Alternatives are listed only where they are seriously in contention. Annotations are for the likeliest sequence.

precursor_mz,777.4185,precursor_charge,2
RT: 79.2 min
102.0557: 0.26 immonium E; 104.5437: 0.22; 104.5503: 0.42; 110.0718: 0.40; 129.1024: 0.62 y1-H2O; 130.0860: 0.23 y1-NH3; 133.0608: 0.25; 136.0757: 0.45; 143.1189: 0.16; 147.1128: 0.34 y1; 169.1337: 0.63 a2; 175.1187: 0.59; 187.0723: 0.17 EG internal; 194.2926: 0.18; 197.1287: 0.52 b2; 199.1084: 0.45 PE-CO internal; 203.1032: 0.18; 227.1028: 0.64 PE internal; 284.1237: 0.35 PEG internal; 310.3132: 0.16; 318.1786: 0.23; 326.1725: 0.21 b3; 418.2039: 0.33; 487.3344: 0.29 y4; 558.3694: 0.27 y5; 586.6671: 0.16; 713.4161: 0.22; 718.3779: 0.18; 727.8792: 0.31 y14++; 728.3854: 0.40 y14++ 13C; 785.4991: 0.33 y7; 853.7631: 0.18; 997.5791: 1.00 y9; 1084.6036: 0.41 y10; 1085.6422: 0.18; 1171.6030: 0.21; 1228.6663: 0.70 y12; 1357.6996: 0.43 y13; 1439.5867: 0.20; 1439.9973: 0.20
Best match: VPEGSSPDQVAALRK, 99%
Elemental formula: C66H112N20O23
Intensity explained: 63%
Backbone bonds with an ion: 9 of 14
Protein: Chaperone SurA (surA, Q7WG19)
Residues: 235-249
Observed mass: 1552.822 Da

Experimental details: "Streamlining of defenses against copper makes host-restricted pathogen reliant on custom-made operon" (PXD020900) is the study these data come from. The sample originates from Bordetella bronchiseptica. Recorded for this sample: material: cells; medium: Stainer-Scholte medium. enzyme=trypsin. Note that the instrument was Q Exactive.